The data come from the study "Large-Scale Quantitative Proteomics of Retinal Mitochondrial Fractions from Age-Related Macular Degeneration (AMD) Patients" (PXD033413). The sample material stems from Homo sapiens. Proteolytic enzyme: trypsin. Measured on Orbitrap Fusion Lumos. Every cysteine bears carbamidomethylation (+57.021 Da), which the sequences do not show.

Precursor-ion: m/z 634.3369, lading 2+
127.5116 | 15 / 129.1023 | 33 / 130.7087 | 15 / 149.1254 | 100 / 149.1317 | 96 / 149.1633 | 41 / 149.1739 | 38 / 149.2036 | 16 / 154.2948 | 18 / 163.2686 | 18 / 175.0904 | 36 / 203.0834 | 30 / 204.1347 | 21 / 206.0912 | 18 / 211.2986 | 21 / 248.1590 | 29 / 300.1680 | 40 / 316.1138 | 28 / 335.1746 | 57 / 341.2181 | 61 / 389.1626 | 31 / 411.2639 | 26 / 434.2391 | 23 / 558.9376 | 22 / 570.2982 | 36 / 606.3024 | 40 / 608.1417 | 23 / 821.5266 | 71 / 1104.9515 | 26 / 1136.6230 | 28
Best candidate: MAEDPAALKPPK - highly likely
PTMs: none
Molecular formula: C56H94N14O17S
Precursor mass error: -3.9 ppm
Observed mass: 1266.659 Da
Order taken from the database: E3-D4, P5-K9, P10-K12
Ion assignments:
129.1023 → y1-H2O
175.0904 → a2
203.0834 → b2
316.1138 → internal AED
341.2181 → y3
411.2639 → y8 2+
821.5266 → y8
1136.6230 → y11